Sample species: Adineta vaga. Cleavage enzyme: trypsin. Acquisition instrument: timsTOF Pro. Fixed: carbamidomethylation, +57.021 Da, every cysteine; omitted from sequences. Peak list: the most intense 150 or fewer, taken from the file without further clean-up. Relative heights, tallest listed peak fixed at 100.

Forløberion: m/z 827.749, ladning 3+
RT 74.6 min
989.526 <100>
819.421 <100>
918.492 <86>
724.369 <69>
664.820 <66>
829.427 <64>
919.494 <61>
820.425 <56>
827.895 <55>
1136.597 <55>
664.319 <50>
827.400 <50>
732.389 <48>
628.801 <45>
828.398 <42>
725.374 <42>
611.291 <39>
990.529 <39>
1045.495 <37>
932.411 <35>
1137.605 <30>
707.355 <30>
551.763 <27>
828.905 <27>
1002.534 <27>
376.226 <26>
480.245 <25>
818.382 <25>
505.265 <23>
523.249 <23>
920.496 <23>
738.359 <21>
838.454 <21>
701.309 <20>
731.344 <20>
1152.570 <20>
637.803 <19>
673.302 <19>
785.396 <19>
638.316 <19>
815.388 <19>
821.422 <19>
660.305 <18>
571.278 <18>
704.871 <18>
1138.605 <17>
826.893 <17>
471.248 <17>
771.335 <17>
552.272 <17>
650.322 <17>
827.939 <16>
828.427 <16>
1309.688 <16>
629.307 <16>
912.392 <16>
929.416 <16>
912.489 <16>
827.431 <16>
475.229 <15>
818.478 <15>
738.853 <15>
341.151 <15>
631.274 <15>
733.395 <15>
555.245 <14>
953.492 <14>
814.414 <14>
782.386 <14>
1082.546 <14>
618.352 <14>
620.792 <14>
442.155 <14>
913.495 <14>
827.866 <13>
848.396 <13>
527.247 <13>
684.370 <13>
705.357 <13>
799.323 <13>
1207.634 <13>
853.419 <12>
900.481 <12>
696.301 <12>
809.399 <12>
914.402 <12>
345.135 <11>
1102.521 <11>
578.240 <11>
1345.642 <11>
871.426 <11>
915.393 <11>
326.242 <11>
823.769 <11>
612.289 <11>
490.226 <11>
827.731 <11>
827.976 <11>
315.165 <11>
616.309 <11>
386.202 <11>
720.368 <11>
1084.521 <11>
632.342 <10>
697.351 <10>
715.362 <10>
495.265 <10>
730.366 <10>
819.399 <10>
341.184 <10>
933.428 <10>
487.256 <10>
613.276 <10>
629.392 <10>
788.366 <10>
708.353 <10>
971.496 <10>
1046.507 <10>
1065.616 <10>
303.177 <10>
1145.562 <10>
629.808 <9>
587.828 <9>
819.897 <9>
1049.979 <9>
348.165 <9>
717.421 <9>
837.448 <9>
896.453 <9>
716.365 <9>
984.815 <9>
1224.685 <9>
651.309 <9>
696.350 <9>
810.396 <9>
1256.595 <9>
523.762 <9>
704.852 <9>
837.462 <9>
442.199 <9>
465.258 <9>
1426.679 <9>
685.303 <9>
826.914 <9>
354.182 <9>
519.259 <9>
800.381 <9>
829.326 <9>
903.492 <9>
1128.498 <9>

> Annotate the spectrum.
376.226 y3 +TQK; 505.265 y4 +E; 618.352 y5 +I; 732.389 y6 +N; 819.421 y7 +S; 918.492 y8 +V; 989.526 y9 +A; 495.265 y9^2+; 1136.597 y10 +F; 1207.634 y11 +A; 475.229 b4; 660.305 b6 +GQ; 731.344 b7 +A; 818.382 b8 +S; 932.411 b9 +N; 1045.495 b10 +I; 1102.521 b11 +G; 1345.642 b14 +ATA; 487.256 y4-18; 715.362 y6-17; 900.481 y8-18; 971.496 y9-18; 914.402 b9-18; 915.393 b9-17; 1084.521 b11-18; 1256.595 b13-18; 315.165 int. SNI; 386.202 int. ASNI; 716.365 y6-17 M+1; 733.395 y6 M+1; 820.425 y7 M+1; 821.422 y7 M+2; 919.494 y8 M+1; 920.496 y8 M+2; 990.529 y9 M+1; 1046.507 b10 M+1; 1137.605 y10 M+1; 1138.605 y10 M+2

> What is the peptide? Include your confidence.
MTLEGQASNIGATAFAVSNIETQK
Reliability: 99%

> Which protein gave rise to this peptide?
Charged multivesicular body protein 5 (EDS130_LOCUS14318, A0A815YFE4, Adineta ricciae), residues 76 to 99; the same sequence is also encoded elsewhere (other genes: 3).

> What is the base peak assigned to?
The peak at m/z 989.526 is y9: the last 9 residues (AVSNIETQK), charge 1+.

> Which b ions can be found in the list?
b4, b6, b7, b8, b9, b10, b11 and b14.